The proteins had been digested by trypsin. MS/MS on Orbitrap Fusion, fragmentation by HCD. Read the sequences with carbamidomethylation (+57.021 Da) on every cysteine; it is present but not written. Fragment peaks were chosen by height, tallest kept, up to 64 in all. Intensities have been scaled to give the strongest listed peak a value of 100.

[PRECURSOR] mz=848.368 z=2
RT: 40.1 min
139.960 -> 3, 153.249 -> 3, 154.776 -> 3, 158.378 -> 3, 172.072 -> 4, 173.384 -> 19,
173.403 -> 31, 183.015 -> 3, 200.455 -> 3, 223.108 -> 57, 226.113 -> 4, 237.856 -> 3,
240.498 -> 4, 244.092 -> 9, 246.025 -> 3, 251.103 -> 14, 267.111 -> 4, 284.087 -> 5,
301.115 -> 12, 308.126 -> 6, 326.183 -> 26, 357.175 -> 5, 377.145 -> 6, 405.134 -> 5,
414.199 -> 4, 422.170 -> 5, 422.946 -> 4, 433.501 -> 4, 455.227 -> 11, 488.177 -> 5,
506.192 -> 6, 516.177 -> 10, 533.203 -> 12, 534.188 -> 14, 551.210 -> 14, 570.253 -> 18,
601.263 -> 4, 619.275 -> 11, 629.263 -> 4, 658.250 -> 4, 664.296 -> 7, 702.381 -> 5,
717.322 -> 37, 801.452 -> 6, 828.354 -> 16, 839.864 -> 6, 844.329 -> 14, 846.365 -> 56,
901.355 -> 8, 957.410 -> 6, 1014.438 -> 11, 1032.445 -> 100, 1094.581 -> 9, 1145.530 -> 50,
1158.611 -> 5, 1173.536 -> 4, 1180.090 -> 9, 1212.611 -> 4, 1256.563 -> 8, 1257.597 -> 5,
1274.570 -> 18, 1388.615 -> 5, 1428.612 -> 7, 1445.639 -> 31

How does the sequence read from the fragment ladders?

The neutral mass calculated from the precursor m/z 848.368 and charge 2+ is 1694.721 Da.

The y series goes from the C-terminus, and its starting value is water plus a proton (19.018):
y? 326.183: +307.165 = a stretch that the mass alone does not identify
y? 455.227: +129.044 = E
y? 570.253: +115.026 = D
y? 717.322: +147.069 = F
y? 846.365: +129.043 = E
y? 1032.445: +186.080 = W
y? 1145.530: +113.085 = L/I
y? 1274.570: +129.040 = E
y? 1388.615: +114.045 = N
y? 1445.639: +57.024 = G
Whole peptide (MH+) minus the last y ion: 250.09 = a gap, perhaps S + Y

b ions in order from the N-terminus, measured from a proton (1.007):
b2 251.103: +250.096 = a gap, perhaps S + Y
b3 308.126: +57.023 = G
b4 422.170: +114.044 = N
b5 551.210: +129.040 = E
b6 664.296: +113.086 = L/I

Sequence with mass gaps: (250.096 Da)GNELWEFDE(307.165 Da). L is written for L/I.

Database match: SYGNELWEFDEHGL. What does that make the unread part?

250.096 Da is SY, whose residues add up to 250.095.
307.165 Da is HGL, whose residues add up to 307.164.
Peptide mass: 1694.721 Da (calculated).

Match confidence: 99%
Peak annotations:
ion	m/z
y8	1032.445
a2	223.108
y7	846.365
y9	1145.530
y6	717.322
y12	1445.639
y3	326.183
y10	1274.570
y5	570.253
y7-H2O	828.354
b5-NH3	534.188
b5	551.210
b2	251.103
b5-H2O	533.203
internal-GNE	301.115
y8-H2O	1014.438
y4	455.227
internal-NE	244.092
y10-H2O	1256.563
b6	664.296
y12-NH3	1428.612
b3	308.126
p-NH3++	839.864
b4	422.170
internal-NEL	357.175
y11	1388.615
internal-GNEL	414.199
internal-GN	172.072
internal-EH	267.111